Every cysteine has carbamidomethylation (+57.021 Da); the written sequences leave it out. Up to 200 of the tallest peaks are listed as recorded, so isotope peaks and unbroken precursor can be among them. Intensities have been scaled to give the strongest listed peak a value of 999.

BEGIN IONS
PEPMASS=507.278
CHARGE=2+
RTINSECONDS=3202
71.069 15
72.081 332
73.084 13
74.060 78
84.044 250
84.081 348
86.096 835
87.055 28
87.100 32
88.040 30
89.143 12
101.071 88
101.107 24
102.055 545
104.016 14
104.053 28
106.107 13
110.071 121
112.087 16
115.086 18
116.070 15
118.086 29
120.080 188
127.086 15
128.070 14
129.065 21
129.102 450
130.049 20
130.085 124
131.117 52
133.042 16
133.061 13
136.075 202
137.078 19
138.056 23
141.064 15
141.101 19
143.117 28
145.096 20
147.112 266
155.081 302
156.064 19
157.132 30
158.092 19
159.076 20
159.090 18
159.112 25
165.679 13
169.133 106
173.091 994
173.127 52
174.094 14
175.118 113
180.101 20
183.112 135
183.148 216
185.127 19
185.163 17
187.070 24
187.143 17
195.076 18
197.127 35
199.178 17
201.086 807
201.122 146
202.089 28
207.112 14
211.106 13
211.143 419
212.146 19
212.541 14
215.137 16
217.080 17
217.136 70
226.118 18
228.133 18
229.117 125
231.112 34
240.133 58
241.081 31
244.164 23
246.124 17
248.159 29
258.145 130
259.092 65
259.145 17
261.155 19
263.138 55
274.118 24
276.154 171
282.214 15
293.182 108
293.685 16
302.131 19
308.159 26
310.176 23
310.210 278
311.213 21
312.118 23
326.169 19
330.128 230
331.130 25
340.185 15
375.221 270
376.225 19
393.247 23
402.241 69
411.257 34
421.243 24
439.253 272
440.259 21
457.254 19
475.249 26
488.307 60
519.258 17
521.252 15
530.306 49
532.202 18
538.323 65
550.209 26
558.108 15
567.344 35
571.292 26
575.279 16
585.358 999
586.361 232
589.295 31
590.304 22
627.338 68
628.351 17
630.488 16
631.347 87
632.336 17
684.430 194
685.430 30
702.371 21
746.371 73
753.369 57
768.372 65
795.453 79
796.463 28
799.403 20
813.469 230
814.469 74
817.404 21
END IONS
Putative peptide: AEEVPLVEK - high
Precursor neutral mass: 1012.541 Da; Order not shown by the fragments: A1-E2
Peak identities:
m/z 72.081: V immonium
m/z 73.084: V immonium+i
m/z 84.044: E-H2O immonium
m/z 84.081: K-NH3 immonium
m/z 86.096: L/I immonium
m/z 87.100: L/I immonium+i
m/z 101.107: K immonium
m/z 102.055: E immonium
m/z 129.102: y1-H2O
m/z 130.085: y1-NH3
m/z 147.112: y1
m/z 169.133: internal VP-CO
m/z 173.091: a2
m/z 174.094: a2+i
m/z 183.148: internal PL-CO
m/z 197.127: internal VP
m/z 201.086: b2
m/z 201.122: internal EV-CO
m/z 202.089: b2+i
m/z 211.106: internal EV-H2O
m/z 211.143: internal PL
m/z 212.146: internal PL+i
m/z 229.117: internal EV
m/z 241.081: internal EE-H2O
m/z 258.145: y2-H2O
m/z 259.092: internal EE
m/z 259.145: y2-H2O+i
m/z 276.154: y2
m/z 293.182: y5^2
m/z 293.685: y5^2+i
m/z 302.131: a3
m/z 308.159: internal EVP-H2O
m/z 310.210: internal VPL
m/z 311.213: internal VPL+i
m/z 312.118: b3-H2O
m/z 326.169: internal EVP
m/z 330.128: b3
m/z 331.130: b3+i
m/z 375.221: y3
m/z 376.225: y3+i
m/z 439.253: internal EVPL
m/z 440.259: internal EVPL+i
m/z 488.307: y4
m/z 567.344: y5-H2O
m/z 585.358: y5
m/z 586.361: y5+i
m/z 684.430: y6
m/z 685.430: y6+i
m/z 795.453: y7-H2O
m/z 796.463: y7-H2O+i
m/z 813.469: y7
m/z 814.469: y7+i

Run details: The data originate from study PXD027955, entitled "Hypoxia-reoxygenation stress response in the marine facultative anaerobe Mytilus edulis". Taxon: Mytilus edulis. Recorded for this sample: material: digestive gland mitochondria; extract: phosphoprotein enrichment; treatment: hypoxia-reoxygenation (10 min anoxia, 15 min reoxygenation). Cleaved with trypsin. The measurements were made on Q Exactive.